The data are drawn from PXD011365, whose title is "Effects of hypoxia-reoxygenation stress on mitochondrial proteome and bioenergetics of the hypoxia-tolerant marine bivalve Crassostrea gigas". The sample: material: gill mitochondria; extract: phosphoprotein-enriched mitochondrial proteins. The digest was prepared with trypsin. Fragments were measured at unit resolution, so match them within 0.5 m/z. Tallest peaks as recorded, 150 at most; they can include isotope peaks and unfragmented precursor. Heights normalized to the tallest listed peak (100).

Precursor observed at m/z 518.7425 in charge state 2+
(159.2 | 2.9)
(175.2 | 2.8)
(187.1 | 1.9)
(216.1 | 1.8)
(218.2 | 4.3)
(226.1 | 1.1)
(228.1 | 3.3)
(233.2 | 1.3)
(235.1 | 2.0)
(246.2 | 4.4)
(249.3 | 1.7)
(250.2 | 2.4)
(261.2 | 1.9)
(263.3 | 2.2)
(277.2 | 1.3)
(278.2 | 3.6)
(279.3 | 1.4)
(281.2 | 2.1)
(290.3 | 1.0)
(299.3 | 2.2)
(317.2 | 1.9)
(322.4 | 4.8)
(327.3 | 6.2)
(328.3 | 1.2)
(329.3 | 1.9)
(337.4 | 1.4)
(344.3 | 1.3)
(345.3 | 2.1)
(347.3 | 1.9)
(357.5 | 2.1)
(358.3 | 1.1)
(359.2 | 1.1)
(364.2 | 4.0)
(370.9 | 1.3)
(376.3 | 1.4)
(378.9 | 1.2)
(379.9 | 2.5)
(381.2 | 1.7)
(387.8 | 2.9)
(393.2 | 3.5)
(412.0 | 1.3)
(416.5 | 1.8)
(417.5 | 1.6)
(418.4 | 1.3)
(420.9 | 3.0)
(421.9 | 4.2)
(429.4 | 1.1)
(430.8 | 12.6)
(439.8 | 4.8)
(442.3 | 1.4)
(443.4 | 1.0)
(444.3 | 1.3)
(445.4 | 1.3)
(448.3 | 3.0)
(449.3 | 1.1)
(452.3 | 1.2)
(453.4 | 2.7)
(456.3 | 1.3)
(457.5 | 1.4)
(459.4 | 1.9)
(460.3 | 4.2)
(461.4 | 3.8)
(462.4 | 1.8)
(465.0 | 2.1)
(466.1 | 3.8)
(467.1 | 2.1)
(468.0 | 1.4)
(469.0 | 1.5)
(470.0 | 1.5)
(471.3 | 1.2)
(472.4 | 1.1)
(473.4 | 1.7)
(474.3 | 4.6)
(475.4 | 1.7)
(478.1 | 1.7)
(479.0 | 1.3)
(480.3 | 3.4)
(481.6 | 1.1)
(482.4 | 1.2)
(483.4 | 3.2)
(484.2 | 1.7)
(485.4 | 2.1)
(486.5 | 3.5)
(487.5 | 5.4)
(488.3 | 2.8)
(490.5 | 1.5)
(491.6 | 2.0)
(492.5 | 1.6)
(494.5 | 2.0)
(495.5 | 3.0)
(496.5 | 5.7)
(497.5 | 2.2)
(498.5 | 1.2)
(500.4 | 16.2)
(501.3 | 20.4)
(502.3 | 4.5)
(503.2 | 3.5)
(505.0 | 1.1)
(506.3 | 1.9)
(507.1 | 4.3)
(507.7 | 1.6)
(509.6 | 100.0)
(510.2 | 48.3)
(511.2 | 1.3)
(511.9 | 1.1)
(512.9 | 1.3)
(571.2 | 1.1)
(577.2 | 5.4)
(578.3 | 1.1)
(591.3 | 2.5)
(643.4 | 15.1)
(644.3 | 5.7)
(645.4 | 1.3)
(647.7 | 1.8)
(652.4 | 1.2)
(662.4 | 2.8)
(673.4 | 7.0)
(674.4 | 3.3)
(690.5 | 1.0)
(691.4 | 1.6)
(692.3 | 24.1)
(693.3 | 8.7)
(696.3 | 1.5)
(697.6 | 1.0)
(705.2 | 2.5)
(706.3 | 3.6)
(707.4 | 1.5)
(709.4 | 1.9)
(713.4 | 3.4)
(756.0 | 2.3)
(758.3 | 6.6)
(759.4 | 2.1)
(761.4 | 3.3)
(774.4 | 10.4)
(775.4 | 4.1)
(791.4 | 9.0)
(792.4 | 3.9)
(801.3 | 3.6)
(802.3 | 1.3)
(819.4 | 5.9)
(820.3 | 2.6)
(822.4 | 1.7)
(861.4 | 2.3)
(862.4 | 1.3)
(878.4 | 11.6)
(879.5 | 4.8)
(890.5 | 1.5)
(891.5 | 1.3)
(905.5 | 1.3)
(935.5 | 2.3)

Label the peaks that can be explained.
159.2 [b2], 228.1 [b3-H2O], 327.3 [b4-H2O], 345.3 [b4], 430.8 [y8-H2O^2], 448.3 [y4], 449.3 [y4 iso1], 460.3 [b5], 509.6 [p-H2O^2], 577.2 [y5], 578.3 [y5 iso1], 692.3 [y6], 693.3 [y6 iso1], 774.4 [y7-NH3], 775.4 [y7-NH3 iso1], 791.4 [y7], 792.4 [y7 iso1], 801.3 [b8-H2O], 802.3 [b8-H2O iso1], 819.4 [b8], 820.3 [b8 iso1], 861.4 [y8-NH3], 862.4 [y8-NH3 iso1], 878.4 [y8], 879.5 [y8 iso1], 935.5 [y9]

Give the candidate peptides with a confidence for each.
TGSVDETEAK
P(correct): 99%

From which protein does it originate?
Metabotropic glutamate receptor 3 (CGI_10001665, K1RWX7), residues 1720 to 1729 (other genes whose proteins hold it: 1).